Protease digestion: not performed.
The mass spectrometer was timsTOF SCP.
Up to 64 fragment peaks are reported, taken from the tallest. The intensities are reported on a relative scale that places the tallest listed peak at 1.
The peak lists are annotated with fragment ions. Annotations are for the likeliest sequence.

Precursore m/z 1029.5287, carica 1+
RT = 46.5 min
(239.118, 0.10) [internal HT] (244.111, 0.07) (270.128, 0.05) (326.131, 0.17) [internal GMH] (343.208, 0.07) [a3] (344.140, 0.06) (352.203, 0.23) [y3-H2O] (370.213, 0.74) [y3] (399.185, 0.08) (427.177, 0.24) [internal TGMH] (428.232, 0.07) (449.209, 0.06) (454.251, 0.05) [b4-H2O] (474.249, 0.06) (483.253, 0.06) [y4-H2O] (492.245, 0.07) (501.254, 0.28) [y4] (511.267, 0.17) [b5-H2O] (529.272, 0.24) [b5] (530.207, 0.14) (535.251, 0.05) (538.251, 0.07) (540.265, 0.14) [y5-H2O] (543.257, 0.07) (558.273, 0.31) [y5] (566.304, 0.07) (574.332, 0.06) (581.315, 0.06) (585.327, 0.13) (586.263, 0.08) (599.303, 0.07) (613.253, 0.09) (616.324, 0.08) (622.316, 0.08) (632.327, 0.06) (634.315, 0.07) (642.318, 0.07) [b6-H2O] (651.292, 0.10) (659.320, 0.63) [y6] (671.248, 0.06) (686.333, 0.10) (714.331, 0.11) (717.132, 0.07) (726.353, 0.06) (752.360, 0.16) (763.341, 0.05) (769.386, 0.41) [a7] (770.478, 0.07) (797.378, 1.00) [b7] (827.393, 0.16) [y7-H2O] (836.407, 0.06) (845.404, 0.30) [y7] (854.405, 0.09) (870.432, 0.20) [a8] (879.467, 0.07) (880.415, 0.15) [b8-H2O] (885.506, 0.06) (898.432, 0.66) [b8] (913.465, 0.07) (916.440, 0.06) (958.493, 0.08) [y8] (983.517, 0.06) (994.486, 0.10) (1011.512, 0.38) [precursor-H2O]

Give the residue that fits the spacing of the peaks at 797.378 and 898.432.
Between the peaks lies a gap of 101.054, matching threonine (T), for which the residue mass is 101.048.

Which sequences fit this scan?
1) ALWTGMHTI	almost certain

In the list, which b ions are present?
b5, b7 and b8.

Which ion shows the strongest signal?
m/z 797.378 is due to b7, that is, the first 7 residues (ALWTGMH), charge 1+.

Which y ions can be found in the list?
y3, y4, y5, y6, y7 and y8.

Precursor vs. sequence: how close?
The theoretical value, m/z 1029.5186, yields a relative error of +9.8 ppm.